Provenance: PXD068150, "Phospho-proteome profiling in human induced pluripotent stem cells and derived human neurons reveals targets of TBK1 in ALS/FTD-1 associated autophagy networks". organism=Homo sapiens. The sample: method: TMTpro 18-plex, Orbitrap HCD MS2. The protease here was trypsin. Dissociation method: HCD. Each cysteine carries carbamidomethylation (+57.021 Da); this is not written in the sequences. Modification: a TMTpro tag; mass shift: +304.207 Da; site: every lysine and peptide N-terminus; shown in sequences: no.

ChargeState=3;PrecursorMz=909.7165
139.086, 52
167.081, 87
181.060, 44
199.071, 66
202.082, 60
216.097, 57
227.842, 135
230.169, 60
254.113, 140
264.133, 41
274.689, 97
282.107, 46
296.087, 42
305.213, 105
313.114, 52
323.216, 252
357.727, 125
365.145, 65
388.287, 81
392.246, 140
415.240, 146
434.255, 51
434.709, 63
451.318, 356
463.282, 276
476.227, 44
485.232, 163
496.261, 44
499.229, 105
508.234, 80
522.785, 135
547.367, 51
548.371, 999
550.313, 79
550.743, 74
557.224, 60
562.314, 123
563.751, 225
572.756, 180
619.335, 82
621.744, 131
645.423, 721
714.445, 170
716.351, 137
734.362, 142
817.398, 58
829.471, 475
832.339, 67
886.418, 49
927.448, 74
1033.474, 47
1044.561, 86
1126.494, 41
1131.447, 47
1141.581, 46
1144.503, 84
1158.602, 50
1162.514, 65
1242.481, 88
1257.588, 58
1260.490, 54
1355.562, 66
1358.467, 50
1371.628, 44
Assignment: SASS(+79.97)DTS(+79.97)EELNSQDS(+79.97)PPK [possible, 55%] or SASS(+79.97)DT(+79.97)SEELNSQDS(+79.97)PPK [unlikely, 35%]
Same sequence; the site is what is uncertain.
Observed mass: 2726.128 Da
Fragment ions, assuming the first: NS internal = 202.082, SQ internal = 216.097, y(2)++ = 274.689, cleaved tag = 305.213, y(3)++ = 323.216, y(4)-H3PO4++ = 357.727, b(1) = 392.246, y(5)-H3PO4++ = 415.240, y(1) = 451.318, b(2) = 463.282, y(7)-H3PO4++ = 522.785, y(2) = 548.371, b(3) = 550.313, b(4)-H3PO4 = 619.335, y(3) = 645.423, y(4)-H3PO4 = 714.445, b(5)-H3PO4 = 734.362, y(5)-H3PO4 = 829.471, b(5) = 832.339, y(5) = 927.448, y(7)-H3PO4 = 1044.561, b(8)-H3PO4 = 1131.447, y(8)-H3PO4 = 1158.602, b(9)-H3PO4 = 1260.490, b(9) = 1358.467